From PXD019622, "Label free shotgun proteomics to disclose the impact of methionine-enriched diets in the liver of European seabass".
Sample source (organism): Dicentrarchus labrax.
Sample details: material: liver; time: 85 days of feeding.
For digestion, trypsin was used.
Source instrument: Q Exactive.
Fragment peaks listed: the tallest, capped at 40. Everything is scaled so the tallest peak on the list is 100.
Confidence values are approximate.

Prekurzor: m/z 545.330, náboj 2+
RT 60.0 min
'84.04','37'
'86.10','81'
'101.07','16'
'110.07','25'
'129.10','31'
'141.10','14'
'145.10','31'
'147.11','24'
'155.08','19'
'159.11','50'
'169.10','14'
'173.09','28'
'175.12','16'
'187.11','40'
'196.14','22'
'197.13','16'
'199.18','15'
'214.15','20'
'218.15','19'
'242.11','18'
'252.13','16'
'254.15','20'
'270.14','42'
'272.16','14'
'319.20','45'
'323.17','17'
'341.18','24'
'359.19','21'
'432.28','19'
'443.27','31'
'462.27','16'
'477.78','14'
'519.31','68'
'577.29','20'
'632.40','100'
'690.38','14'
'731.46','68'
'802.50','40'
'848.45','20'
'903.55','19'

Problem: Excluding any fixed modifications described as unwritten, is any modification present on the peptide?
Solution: None to report.

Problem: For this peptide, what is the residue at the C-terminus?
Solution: That is lysine (K).

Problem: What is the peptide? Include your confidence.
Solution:
1) VSTAVLSITAK: 0.99

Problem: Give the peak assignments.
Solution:
L/I immonium 86.10
y1-H2O 129.10
int TA-CO 145.10
y1 147.11
int TA-H2O 155.08
a2 159.11
b2-H2O 169.10
int TA 173.09
b2 187.11
y2 218.15
int TAV-H2O 254.15
b3-H2O 270.14
int TAV 272.16
y3 319.20
b4-H2O 341.18
b4 359.19
y4 432.28
y9-H2O^2 443.27
y5 519.31
y6 632.40
y7 731.46
y8 802.50
y9 903.55